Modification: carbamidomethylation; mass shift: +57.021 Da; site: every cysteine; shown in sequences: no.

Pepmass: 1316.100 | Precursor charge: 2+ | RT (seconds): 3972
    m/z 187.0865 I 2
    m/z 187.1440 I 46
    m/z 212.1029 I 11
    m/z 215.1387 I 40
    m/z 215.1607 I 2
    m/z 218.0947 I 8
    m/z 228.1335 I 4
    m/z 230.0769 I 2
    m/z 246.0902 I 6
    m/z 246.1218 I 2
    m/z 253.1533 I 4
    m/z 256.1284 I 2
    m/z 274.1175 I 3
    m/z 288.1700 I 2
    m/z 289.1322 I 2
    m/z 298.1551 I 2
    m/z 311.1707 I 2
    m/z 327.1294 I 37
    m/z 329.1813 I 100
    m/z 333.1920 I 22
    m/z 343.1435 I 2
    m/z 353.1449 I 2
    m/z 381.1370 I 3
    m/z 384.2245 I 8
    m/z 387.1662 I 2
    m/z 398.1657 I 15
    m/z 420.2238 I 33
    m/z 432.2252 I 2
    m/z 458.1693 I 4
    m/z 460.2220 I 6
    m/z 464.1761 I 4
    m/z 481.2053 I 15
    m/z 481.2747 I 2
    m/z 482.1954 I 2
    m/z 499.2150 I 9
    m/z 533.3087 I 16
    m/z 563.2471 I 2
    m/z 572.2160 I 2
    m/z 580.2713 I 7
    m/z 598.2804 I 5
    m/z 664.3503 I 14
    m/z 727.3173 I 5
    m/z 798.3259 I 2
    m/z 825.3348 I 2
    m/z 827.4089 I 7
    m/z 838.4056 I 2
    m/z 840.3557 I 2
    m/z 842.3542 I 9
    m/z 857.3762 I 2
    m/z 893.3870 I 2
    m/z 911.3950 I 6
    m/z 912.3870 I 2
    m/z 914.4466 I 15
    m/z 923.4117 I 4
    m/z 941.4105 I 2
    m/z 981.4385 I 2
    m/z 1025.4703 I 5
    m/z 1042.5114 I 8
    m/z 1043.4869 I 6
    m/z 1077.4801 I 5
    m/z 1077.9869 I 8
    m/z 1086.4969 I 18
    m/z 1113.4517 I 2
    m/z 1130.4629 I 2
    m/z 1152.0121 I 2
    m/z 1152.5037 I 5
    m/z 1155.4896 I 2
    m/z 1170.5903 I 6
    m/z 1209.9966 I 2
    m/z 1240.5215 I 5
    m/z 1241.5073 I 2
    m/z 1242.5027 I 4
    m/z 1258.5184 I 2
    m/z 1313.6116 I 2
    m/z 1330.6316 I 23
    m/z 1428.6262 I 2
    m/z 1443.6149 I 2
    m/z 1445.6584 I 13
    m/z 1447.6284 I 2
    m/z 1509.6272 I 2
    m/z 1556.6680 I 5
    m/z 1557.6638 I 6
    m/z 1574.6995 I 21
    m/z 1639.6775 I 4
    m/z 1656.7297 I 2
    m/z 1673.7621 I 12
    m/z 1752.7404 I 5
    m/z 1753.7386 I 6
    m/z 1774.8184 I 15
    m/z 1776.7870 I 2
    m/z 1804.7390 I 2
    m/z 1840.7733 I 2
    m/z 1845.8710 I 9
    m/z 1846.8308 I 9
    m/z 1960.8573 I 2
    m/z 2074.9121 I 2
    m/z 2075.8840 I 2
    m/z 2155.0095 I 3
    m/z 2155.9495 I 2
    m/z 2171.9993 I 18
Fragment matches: {"187.1440": "a2+", "212.1029": "PN internal", "215.1387": "b2+", "218.0947": "NM-CO internal", "228.1335": "IN internal", "230.0769": "ND internal", "246.0902": "NM internal", "246.1218": "SW-CO internal", "274.1175": "SW internal", "289.1322": "CK internal", "311.1707": "b3-H2O+", "327.1294": "PND internal", "329.1813": "b3+", "333.1920": "y2+", "343.1435": "NMP internal", "398.1657": "PNDA internal", "420.2238": "y3+", "432.2252": "a4+", "458.1693": "MPND internal", "460.2220": "b4+", "499.2150": "PNDAT internal", "533.3087": "y4+", "598.2804": "PNDATV internal", "664.3503": "y5+", "827.4089": "y6+", "840.3557": "b8-NH3+", "857.3762": "b8+", "914.4466": "y7+", "941.4105": "b9-NH3+", "1025.4703": "y8-NH3+", "1042.5114": "y8+", "1077.4801": "y18-H2O++", "1077.9869": "y18-NH3++", "1086.4969": "y18++", "1152.0121": "y19++", "1152.5037": "y19++ 13C", "1170.5903": "y9+", "1313.6116": "y10-NH3+", "1330.6316": "y10+", "1428.6262": "y11-NH3+", "1445.6584": "y11+", "1556.6680": "y12-H2O+", "1557.6638": "y12-NH3+", "1574.6995": "y12+", "1656.7297": "y13-NH3+", "1673.7621": "y13+", "1774.8184": "y14+", "1845.8710": "y15+", "1960.8573": "y16+", "2074.9121": "y17+", "2171.9993": "y18+"}
Likeliest peptide: TINMPNDATVEDCKQSYMLSWK (0.99)
PTMs: only the fixed ones | Calculated mass: 2630.1815 Da | Bonds covered: 19 of 21 | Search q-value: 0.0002 | Order not shown by the fragments: T1-I2, W21-K22

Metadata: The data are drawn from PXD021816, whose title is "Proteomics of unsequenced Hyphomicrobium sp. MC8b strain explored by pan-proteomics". The sample derives from Hyphomicrobium sp. MC8b. Conditions of this sample: strain: MC8b; material: cells; medium: mineral minimal medium; time: exponential phase; genome: PRJEB40967. The digesting enzyme was trypsin. MS/MS acquired on Q Exactive HF.